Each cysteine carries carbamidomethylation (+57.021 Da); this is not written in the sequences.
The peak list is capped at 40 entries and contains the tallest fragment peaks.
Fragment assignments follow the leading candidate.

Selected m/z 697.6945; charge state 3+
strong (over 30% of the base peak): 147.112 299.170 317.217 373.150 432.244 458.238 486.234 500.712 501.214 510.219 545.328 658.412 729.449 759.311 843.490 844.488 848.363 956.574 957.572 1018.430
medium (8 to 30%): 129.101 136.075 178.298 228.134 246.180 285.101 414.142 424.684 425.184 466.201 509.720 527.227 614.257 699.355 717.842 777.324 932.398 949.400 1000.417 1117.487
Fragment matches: {"y1 +K": 147.112, "y2 +V": 246.180, "y3 +A": 317.217, "y4 +D": 432.244, "y5 +L": 545.328, "y6 +I": 658.412, "y7 +A": 729.449, "y8 +N": 843.490, "y9 +L": 956.574, "b2 +M[Oxidation]H": 285.101, "b3 +E": 414.142, "b4 +L": 527.227, "b5 +S": 614.257, "b6 +Y": 777.324, "b7 +A": 848.363, "b7^2": 424.684, "b8 +T": 949.400, "y1-H2O": 129.101, "b6-H2O": 759.311, "b8-H2O^2": 466.201, "b9-H2O": 1018.430, "b9-H2O^2": 509.720, "b10-H2O": 1117.487, "internal-LN": 228.134, "internal-LNA": 299.170, "imm(Y)": 136.075}
Possible sequences:
1. M[Oxidation]HELSYATSVLNAILDAVK (99%)
Modifications: oxidation on M1; Calculated monoisotopic mass: 2090.0718 Da; Error: -4.8 ppm; Matched intensity: 58%; Bonds covered: 16 of 18; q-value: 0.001; Taxon: Methanococcus maripaludis; Precursor neutral mass: 2090.062 Da

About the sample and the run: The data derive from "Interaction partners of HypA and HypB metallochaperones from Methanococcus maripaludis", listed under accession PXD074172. Sample origin: Methanococcus maripaludis. Strep-tagged bait proteins purified on Strep-Tactin resin; bait-containing fractions combined and processed (some as gel bands); LC-MS/MS on Orbitrap Fusion Lumos. Experimental condition: material: Strep-Tactin affinity-purified protein complexes. Protease for the digest: trypsin. The data come from Orbitrap Fusion Lumos.